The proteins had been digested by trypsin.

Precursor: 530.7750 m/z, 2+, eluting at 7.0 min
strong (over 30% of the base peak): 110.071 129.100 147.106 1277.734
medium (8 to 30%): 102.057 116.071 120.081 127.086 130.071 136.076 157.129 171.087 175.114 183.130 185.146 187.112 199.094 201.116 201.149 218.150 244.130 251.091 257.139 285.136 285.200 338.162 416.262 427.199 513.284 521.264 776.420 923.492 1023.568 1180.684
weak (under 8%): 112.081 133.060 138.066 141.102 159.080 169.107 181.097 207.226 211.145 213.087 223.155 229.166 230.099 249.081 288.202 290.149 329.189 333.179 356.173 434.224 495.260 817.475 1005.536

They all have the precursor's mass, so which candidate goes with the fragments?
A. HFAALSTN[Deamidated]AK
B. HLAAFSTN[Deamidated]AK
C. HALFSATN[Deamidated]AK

Best fit: A

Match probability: 98%
Peak annotations:
- immonium H, 110.071
- immonium F, 120.081
- y2, 218.150
- a2, 257.139
- b2, 285.136
- internal FAA, 290.149
- y3, 333.179
- b3-H2O, 338.162
- b3, 356.173
- y4, 434.224
- y5, 521.264
- y8, 776.420
- y9, 923.492